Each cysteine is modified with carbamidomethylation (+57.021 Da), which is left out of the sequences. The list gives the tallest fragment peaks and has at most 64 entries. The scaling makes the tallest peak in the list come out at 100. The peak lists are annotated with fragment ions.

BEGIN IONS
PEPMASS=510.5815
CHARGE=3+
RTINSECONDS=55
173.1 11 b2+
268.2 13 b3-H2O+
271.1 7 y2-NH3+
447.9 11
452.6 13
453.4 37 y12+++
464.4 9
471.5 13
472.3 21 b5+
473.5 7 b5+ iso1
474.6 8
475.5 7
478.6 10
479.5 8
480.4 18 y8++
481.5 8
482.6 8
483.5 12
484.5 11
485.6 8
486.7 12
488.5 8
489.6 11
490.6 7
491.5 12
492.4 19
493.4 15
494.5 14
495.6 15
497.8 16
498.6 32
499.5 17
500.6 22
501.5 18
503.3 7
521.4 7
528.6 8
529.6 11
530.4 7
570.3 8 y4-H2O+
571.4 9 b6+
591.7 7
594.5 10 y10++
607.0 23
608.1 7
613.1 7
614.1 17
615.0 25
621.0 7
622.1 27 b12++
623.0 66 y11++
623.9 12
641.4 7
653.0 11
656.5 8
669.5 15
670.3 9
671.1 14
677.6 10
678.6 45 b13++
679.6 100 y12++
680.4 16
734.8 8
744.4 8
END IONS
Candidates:
1) ATLGEVGNAEH[Oxidation]M[Oxidation]LR - 0.70
Neutral mass: 1528.723 Da

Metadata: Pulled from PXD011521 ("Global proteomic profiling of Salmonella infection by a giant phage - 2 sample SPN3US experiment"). Protease: trypsin. Instrument used: LTQ Orbitrap Velos. Fragment masses are of low resolution, good to about 0.5 m/z.